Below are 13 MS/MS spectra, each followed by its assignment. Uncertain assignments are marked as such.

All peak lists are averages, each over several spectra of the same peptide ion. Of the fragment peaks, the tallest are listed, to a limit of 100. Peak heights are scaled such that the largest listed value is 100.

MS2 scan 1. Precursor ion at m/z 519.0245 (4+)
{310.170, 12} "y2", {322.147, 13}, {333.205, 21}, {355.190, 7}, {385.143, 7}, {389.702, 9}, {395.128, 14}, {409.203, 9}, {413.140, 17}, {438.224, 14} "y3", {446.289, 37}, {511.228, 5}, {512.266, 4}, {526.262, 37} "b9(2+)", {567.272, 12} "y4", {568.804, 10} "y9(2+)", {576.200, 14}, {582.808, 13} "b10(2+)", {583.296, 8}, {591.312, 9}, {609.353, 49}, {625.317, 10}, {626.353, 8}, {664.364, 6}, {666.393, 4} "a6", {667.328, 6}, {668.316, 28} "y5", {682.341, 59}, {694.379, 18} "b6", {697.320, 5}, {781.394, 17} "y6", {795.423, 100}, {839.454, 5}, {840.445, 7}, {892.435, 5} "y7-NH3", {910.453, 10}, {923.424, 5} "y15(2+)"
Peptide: KVEISHWGNIQITEQYK
Conf.: 0.99
Formula: C94H145N25O28
Residues the ladder does not order: K1-V2, E3-H6, W7-G8, Y16-K17

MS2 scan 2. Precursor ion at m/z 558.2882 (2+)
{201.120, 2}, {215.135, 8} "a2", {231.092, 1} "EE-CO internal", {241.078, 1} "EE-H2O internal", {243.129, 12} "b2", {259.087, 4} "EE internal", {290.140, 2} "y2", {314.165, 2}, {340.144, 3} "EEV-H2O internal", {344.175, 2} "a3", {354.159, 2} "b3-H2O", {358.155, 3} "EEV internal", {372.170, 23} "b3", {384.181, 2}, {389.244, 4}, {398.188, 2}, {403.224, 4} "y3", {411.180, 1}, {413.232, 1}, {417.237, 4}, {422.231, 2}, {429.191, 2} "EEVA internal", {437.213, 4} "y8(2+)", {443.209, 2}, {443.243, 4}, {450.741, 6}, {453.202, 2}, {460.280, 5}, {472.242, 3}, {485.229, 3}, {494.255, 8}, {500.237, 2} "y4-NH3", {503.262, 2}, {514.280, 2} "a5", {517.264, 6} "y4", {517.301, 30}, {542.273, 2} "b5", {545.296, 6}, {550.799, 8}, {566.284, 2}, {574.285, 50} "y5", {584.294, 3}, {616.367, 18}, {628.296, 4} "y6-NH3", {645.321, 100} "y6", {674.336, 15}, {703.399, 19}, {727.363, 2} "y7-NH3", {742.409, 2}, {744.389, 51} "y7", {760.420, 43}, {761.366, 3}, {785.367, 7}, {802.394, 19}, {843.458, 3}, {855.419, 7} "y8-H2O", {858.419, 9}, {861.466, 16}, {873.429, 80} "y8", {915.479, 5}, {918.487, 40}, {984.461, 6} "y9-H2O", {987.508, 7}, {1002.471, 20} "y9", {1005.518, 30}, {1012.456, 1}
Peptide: LEEVAGNIDR
Conf.: 0.99
Formula: C46H78N14O18
Residues the ladder does not order: D9-R10

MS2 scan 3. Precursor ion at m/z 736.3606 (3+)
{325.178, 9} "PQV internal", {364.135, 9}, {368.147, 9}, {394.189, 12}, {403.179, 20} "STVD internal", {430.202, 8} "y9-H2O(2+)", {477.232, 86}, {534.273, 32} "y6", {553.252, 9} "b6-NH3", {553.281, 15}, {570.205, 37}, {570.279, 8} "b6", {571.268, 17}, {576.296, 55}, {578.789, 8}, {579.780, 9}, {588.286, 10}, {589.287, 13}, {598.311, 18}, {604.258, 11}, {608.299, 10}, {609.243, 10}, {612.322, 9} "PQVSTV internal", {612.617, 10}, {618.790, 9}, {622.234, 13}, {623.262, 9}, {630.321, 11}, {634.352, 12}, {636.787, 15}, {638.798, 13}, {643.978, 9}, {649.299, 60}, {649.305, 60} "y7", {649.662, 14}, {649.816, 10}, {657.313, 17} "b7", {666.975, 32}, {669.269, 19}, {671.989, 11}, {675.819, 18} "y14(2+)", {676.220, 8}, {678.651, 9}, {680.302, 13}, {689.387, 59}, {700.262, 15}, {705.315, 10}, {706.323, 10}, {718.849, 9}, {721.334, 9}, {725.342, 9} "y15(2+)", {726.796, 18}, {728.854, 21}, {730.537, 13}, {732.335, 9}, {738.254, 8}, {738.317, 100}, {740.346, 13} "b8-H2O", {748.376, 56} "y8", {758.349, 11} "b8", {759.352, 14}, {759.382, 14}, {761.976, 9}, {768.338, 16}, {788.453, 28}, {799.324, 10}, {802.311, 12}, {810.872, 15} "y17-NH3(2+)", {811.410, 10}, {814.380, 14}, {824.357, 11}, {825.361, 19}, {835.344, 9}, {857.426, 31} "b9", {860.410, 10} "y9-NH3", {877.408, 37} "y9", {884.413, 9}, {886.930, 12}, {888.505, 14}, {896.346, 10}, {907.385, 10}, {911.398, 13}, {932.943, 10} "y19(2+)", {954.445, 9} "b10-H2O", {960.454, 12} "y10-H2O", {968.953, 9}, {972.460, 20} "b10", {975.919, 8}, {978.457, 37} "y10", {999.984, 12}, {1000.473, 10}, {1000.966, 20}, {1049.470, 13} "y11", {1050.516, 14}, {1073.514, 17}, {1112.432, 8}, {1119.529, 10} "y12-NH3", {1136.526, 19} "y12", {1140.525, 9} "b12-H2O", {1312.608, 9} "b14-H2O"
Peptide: GTSPQVSTVDVSATEVDAAGTSK
Conf.: 0.99
Formula: C90H151N25O39
Residues the ladder does not order: G1-P4, Q5-V6, A18-K23

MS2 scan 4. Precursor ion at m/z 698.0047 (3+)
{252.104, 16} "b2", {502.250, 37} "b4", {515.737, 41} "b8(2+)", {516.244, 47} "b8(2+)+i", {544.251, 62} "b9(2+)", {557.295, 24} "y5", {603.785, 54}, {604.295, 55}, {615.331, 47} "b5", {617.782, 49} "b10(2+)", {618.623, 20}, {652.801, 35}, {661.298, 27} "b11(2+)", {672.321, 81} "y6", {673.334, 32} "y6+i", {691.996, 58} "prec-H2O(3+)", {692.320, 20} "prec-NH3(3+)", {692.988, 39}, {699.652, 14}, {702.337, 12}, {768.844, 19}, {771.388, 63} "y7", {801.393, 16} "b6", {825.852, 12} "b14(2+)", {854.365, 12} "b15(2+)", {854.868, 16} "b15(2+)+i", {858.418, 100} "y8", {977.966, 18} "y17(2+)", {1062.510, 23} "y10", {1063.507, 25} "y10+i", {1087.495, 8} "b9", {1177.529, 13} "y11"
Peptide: HNIHLWNN[Deamidated]GFSVDDGPLR
Conf.: 0.98
Formula: C93H134N28O28
Residues the ladder does not order: I3-H4, P16-R18

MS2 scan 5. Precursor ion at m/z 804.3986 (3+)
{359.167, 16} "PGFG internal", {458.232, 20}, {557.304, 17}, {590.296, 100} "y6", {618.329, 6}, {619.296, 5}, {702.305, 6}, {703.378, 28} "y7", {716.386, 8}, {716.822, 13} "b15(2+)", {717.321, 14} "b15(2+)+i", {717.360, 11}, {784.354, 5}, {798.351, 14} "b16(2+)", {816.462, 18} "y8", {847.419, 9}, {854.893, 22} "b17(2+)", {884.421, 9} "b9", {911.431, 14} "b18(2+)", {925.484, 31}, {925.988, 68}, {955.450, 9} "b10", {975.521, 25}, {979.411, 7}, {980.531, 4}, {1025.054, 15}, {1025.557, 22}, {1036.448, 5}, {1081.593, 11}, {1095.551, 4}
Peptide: KQEAAMGPAAGTGFDYLIPGFGGR
Conf.: 0.90
Formula: C108H163N29O32S
Residues the ladder does not order: K1-A9, G11-D15, P19-R24

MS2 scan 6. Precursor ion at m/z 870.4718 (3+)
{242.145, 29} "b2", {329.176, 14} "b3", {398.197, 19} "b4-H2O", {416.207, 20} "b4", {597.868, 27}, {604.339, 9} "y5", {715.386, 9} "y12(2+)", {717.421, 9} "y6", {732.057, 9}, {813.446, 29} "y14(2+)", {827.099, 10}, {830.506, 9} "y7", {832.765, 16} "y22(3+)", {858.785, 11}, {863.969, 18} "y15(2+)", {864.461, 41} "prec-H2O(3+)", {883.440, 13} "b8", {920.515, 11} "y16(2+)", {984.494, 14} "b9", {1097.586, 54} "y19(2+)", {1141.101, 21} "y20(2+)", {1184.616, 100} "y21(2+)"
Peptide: IQSSPEQLTPVHADYLILC[Carbamidomethyl]LLAK
Conf.: 0.90
Formula: C118H193N29O35S
Residues the ladder does not order: P5-Q7, P10-V11, H12-L16, C19-K23

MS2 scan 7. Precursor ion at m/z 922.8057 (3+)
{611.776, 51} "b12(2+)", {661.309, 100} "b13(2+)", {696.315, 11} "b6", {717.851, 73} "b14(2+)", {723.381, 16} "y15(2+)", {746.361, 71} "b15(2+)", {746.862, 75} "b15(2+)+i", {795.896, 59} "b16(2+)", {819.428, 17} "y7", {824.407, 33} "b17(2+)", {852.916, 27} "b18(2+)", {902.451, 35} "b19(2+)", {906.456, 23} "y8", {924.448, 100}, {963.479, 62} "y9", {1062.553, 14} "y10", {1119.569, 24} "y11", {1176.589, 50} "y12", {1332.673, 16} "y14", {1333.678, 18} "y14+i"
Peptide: HAAEMRPGDSVAVIGVGGVGSSC[Carbamidomethyl]LQIAK
Conf.: 0.90
Formula: C116H196N36O38S2
Residues the ladder does not order: H1-R6, P7-A12, S22-K28

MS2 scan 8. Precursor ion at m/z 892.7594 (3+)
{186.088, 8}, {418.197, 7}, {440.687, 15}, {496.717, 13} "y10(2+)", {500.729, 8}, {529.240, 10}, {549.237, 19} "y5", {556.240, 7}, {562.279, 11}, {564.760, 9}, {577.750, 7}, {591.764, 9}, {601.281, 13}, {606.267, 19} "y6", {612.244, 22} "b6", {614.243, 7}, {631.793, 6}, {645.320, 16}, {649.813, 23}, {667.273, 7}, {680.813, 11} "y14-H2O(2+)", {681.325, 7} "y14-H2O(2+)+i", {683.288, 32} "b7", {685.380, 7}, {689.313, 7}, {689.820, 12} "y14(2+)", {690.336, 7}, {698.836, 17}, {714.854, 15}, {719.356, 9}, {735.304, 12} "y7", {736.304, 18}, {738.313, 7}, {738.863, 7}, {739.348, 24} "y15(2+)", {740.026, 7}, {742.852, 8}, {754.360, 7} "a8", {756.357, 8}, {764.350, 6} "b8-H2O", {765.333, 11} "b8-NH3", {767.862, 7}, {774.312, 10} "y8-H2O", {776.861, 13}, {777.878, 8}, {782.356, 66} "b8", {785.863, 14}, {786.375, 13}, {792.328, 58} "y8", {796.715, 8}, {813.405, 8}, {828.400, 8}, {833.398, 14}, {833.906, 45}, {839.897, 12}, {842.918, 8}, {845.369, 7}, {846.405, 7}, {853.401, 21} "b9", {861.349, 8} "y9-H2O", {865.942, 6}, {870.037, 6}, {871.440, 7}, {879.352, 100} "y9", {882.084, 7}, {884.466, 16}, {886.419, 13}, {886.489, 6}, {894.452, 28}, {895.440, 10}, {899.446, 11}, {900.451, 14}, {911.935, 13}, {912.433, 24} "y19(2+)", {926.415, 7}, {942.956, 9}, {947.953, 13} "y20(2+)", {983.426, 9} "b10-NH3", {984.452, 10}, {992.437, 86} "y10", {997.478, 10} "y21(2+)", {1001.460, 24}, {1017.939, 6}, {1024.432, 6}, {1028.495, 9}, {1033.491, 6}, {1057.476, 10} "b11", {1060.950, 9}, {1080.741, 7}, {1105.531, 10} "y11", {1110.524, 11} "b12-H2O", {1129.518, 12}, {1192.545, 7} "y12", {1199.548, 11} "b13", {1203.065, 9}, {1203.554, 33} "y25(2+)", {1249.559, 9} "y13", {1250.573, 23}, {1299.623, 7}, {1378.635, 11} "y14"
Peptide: GVNPN[Deamidated]EAVAFGAAVQ[Deamidated]GSILSGEGGDETK
Conf.: 0.50
Alternatives: GVN[Deamidated]PNEAVAFGAAVQ[Deamidated]GSILSGEGGDETK (prob. 0.45)
The peaks do not settle the modification site.

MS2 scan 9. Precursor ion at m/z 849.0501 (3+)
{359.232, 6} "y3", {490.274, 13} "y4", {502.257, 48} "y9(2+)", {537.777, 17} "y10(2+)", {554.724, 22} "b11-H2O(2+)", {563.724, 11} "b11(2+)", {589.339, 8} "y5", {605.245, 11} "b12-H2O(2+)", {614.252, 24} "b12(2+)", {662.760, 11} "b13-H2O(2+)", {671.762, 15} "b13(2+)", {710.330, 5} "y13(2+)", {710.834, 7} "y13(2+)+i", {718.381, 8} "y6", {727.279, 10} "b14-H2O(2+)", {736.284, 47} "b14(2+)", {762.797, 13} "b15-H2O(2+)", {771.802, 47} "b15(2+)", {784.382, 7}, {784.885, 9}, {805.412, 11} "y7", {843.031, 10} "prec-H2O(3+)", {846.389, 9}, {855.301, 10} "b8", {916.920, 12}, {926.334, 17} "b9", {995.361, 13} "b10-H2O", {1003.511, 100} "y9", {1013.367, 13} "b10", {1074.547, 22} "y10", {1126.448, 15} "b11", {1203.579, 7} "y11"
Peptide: HEGDASEEASLTDEAPTSEVMLAR
Conf.: 0.99
Formula: C103H165N29O44S
Residues the ladder does not order: H1-E8, P16-T17, L22-R24

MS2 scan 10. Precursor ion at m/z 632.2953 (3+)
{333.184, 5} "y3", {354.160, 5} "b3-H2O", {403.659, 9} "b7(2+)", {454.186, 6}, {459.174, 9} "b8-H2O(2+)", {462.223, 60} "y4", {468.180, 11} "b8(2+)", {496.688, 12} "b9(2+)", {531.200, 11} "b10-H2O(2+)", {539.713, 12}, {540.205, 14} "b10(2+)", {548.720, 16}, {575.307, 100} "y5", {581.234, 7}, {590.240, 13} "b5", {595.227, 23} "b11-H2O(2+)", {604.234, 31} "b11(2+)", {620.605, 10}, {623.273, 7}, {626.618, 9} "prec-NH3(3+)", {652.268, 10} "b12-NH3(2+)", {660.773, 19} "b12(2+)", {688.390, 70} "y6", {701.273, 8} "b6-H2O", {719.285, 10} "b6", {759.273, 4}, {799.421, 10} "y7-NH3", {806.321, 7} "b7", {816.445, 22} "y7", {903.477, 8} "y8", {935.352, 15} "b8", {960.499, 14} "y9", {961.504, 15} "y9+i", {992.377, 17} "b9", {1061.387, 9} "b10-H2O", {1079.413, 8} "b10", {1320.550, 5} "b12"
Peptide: HPHSMESEGSQLIEASR
Conf.: 0.99
Formula: C77H123N25O29S
Residues the ladder does not order: H1-M5, A15-R17

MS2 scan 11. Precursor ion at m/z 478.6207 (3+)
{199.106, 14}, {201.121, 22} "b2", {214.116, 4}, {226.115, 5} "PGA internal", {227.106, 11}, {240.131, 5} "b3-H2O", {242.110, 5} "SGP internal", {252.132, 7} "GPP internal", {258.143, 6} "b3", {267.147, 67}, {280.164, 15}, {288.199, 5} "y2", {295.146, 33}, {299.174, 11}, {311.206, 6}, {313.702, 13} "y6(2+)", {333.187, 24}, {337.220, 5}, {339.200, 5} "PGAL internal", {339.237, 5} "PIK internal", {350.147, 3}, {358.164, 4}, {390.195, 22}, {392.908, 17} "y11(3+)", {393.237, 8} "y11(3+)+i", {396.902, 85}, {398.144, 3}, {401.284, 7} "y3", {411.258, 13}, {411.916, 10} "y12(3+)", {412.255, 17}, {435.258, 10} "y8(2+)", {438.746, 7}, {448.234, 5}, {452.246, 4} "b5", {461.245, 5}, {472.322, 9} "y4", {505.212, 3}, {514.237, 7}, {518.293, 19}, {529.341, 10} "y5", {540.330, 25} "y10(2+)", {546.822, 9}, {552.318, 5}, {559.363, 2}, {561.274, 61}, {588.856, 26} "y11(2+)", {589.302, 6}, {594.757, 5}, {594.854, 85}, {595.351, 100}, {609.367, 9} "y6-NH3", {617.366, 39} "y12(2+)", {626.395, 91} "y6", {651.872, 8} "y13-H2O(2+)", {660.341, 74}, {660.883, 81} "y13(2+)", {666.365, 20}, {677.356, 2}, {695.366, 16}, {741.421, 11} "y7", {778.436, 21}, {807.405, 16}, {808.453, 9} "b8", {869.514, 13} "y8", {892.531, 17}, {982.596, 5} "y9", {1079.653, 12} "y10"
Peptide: ISGPPIKDPGALLR
Conf.: 0.99
Formula: C65H112N18O18
Residues the ladder does not order: L13-R14

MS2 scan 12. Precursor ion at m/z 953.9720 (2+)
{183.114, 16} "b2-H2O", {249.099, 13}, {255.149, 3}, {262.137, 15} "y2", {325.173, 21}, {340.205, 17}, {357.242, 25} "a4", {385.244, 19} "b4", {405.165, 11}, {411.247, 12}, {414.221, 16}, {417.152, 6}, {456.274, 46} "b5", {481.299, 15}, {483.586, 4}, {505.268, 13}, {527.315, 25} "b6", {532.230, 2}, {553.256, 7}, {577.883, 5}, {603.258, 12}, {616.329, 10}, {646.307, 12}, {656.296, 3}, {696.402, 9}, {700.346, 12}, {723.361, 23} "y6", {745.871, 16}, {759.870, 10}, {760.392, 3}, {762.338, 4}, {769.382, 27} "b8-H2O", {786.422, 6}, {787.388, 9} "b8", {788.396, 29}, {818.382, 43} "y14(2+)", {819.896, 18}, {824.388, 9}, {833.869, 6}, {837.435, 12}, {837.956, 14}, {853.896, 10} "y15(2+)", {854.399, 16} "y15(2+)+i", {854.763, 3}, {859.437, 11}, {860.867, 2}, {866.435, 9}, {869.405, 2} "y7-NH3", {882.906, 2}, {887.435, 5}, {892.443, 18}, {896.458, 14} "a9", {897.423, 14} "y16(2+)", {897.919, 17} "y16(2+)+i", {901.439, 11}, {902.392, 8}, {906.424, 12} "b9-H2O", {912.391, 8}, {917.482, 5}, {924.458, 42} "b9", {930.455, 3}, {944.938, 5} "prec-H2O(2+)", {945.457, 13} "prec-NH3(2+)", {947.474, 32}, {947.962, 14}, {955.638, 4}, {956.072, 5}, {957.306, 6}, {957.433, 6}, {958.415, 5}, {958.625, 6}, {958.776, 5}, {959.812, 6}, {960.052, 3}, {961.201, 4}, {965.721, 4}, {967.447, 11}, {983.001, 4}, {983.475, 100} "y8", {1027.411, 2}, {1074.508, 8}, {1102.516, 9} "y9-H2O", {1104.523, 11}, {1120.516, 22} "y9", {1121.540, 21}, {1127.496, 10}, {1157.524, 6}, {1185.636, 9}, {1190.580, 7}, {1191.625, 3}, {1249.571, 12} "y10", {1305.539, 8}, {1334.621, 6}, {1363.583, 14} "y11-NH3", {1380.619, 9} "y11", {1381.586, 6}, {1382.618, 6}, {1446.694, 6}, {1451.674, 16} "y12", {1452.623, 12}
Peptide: ISALAAMEHPYFNSLDK
Conf.: 0.99
Formula: C86H131N21O26S
Residues the ladder does not order: P10-Y11, F12-L15, D16-K17

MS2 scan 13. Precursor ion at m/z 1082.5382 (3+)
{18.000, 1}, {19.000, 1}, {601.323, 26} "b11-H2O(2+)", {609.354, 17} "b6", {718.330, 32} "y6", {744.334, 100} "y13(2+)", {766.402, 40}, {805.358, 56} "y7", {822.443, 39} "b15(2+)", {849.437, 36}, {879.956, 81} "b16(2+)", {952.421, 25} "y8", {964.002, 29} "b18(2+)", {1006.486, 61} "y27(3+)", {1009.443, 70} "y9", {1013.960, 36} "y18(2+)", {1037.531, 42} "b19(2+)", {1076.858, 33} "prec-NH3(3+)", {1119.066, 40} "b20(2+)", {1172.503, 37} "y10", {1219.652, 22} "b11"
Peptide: LDPLGLEERPVPDVLDPAFYGFSEADLDR
Conf.: 0.90
Formula: C147H221N35O48
Residues the ladder does not order: L1-D2, P3-L6, E7-V11, P12-L15, P17-A18, E24-R29

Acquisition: The sample analysed here came from Zea mays. Peptides were fragmented with CID.